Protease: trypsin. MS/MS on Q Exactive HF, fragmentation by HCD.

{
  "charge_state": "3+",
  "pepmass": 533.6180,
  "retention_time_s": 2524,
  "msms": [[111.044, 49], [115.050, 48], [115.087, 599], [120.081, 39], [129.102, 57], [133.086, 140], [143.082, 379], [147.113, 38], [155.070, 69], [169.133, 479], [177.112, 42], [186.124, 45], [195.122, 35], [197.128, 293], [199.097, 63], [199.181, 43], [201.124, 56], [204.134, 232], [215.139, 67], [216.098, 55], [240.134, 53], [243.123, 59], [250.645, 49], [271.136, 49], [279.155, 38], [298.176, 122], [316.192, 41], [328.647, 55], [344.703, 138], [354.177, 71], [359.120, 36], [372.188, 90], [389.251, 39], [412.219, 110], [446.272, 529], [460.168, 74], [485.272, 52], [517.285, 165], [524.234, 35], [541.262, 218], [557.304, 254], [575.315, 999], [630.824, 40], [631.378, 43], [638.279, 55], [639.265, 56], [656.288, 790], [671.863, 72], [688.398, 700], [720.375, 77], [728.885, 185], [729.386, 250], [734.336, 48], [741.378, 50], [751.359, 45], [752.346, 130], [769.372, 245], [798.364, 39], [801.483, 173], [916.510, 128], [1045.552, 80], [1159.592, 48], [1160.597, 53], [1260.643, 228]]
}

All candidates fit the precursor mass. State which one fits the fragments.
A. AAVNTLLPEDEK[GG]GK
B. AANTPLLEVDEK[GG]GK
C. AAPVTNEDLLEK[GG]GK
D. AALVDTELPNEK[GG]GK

Choice C (AAPVTNEDLLEK[GG]GK).

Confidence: 99%
What each peak is: 115.09 -> a(2), 129.10 -> y(1)-H2O, 143.08 -> b(2), 147.11 -> y(1), 169.13 -> int(PV-CO), 186.12 -> y(2)-H2O, 197.13 -> int(PV), 201.12 -> int(VT), 204.13 -> y(2), 216.10 -> int(TN), 240.13 -> b(3), 279.16 -> y(4)-H2O++, 298.18 -> int(PVT), 344.70 -> y(5)++, 354.18 -> int(EK[GG]-H2O), 359.12 -> int(NED), 372.19 -> int(EK[GG]), 412.22 -> int(PVTN), 446.27 -> y(3), 460.17 -> int(TNED), 485.27 -> int(LEK[GG]), 541.26 -> int(PVTNE), 557.30 -> y(4)-H2O, 575.32 -> y(4), 630.82 -> y(10)++, 656.29 -> int(PVTNED), 688.40 -> y(5), 720.38 -> y(12)-NH3++, 728.89 -> y(12)++, 729.39 -> y(12)++ isotope, 798.36 -> b(8), 801.48 -> y(6), 916.51 -> y(7), 1045.55 -> y(8), 1159.59 -> y(9), 1160.60 -> y(9) isotope, 1260.64 -> y(10)